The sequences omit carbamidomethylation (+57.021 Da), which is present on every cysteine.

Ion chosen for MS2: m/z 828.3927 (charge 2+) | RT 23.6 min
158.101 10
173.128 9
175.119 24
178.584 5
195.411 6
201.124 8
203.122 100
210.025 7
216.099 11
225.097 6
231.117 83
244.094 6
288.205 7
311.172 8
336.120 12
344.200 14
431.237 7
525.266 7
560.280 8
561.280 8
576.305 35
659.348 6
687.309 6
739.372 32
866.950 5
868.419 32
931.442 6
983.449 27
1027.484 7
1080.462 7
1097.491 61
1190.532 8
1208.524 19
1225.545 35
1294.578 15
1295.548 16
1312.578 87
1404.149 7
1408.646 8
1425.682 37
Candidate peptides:
1) MVLSQNDEYSNSIR: 99%
Calculated monoisotopic mass: 1654.7621 Da; Error: +5.3 ppm; Explained intensity: 84%; Backbone bonds with an ion: 10 of 13; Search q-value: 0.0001; Measured neutral mass: 1654.771 Da; Stretches of unproven order: M1-V2, S10-S12
Fragment assignments: 173.128 internal LS-CO | 175.119 y1 | 201.124 internal LS | 203.122 a2 | 216.099 internal SQ | 231.117 b2 | 288.205 y2 | 344.200 b3 | 431.237 b4 | 576.305 y5 | 739.372 y6 | 868.419 y7 | 983.449 y8 | 1080.462 b9 | 1097.491 y9 | 1208.524 y10-NH3 | 1225.545 y10 | 1294.578 y11-H2O | 1295.548 y11-NH3 | 1312.578 y11 | 1408.646 y12-NH3 | 1425.682 y12

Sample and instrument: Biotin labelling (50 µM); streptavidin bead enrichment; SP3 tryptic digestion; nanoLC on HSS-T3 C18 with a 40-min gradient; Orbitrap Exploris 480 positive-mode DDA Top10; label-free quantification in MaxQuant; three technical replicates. Experimental condition: organism: Plasmodium falciparum; strain: NF54; extract: streptavidin pull-down of biotinylated proteins; method: nanoLC-MS/MS Orbitrap Exploris 480 DDA positive mode. Digestion of the proteins employed trypsin. Fragmentation type: HCD.